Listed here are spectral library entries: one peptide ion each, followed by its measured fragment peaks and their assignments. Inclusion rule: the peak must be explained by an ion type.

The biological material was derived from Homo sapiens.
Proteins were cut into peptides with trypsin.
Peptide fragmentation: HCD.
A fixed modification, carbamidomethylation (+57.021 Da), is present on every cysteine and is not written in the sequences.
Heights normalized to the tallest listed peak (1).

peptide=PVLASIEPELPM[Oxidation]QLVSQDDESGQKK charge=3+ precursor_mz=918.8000
* 169.1338:0.84 = a2
* 197.1288:1.00 = b2
* 243.1347:0.11 = int(IE)
* 310.2129:0.82 = b3
* 353.2549:0.19 = a4
* 373.1551:0.15 = int(PM[Oxidation]Q)
* 381.2501:0.61 = b4
* 450.2711:0.30 = b5-H2O
* 468.2826:0.32 = b5
* 547.3229:0.12 = y5
* 563.3566:0.41 = b6-H2O
* 581.3664:0.17 = b6
* 676.3619:0.21 = y6
* 692.3986:0.25 = b7-H2O
* 710.4094:0.56 = b7
* 791.3887:0.19 = y7
* 853.4022:0.18 = y15 2+
* 906.4270:0.10 = y8
* 909.9487:0.12 = y16 2+
* 990.9951:0.18 = y18-CH4SO 2+
* 1022.9993:0.97 = y18 2+
* 1049.5791:0.10 = b10
* 1078.5110:0.30 = y19-H2O 2+
* 1087.5227:0.33 = y19 2+
* 1121.5093:0.38 = y10
* 1144.0526:0.18 = y20 2+
* 1187.5735:0.31 = y21 2+
* 1220.5631:0.15 = y11
* 1223.1005:0.23 = y22 2+
* 1279.6466:0.31 = y23 2+
* 1705.7947:0.10 = y15
Confidence: 0.99

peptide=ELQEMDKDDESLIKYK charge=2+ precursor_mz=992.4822
* 101.0712:0.20 = imm(Q)
* 129.1024:1.00 = y1-H2O
* 130.0863:0.05 = y1-NH3
* 136.0758:0.06 = imm(Y)
* 147.1129:0.12 = y1
* 215.1392:0.24 = a2
* 225.1235:0.09 = b2-H2O
* 230.1137:0.03 = int(QE-CO)
* 242.1501:0.07 = int(LQ)
* 242.1865:0.09 = int(IK)
* 243.1341:0.06 = b2
* 244.1293:0.03 = int(DK)
* 258.1086:0.18 = int(QE)
* 292.1656:0.10 = y2-H2O
* 310.1764:0.41 = y2
* 353.1821:0.22 = b3-H2O
* 371.1928:0.15 = b3
* 420.2607:0.05 = y3-H2O
* 438.2713:0.28 = y3
* 482.2250:0.10 = b4-H2O
* 500.2356:0.09 = b4
* 551.3558:0.08 = y4
* 751.4740:0.04 = y6
* 880.5161:0.04 = y7
* 989.4254:0.03 = b8
* 995.5439:0.04 = y8
* 1104.4526:0.03 = b9
* 1110.5697:0.06 = y9
* 1238.6626:0.05 = y10
* 1353.6907:0.04 = y11
* 1484.7378:0.03 = y12
Confidence: 0.99